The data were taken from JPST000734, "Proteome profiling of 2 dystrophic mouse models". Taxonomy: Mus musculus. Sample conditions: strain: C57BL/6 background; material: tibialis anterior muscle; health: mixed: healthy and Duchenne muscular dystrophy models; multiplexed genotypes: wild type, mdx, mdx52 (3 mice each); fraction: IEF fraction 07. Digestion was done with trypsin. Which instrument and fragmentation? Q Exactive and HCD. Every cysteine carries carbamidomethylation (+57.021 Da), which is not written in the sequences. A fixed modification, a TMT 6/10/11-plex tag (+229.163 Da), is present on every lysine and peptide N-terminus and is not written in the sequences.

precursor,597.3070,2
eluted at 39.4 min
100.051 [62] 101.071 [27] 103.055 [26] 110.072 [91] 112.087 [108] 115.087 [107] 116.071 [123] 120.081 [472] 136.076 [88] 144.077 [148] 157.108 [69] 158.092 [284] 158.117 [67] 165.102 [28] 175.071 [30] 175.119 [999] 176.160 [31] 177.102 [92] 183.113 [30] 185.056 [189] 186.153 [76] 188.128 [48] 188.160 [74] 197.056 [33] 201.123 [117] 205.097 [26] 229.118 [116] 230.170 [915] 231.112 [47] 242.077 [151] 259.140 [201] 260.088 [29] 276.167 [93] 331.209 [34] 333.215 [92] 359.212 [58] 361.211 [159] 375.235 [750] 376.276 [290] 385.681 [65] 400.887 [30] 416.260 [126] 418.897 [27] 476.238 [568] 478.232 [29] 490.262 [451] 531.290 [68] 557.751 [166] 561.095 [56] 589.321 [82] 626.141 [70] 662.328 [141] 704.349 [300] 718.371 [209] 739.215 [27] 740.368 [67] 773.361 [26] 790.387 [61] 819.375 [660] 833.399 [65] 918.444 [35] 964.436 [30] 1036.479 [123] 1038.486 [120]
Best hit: MDIDDVTR
Reliability: high, 99%
Modifications: only the fixed ones; Formula: C46[13C]4H85N12[15N]O18S; Theoretical neutral mass: 1192.5961 Da; Mass error: +2.8 ppm; Matched intensity: 63%; Cleavages seen: 7 of 7; From protein: ATP-binding cassette sub-family A member 7 (Abca7, Q91V24); Protein positions: 465-472; Organism: Mus musculus; Observed mass: 1192.599 Da; Order not shown by the fragments: none
Labelled peaks: immonium R-NH3 112.087, y1-H2O 157.108, y1-NH3 158.092, y1 175.119, VT-H2O internal 183.113, VT internal 201.123, DI internal 229.118, intact tag 230.170, y2-NH3 259.140, y2 276.167, a1 333.215, b1 361.211, y3 375.235, b2 476.238, y4 490.262, b3 589.321, b4 704.349, y6 718.371, b5 819.375, y7 833.399, b6 918.444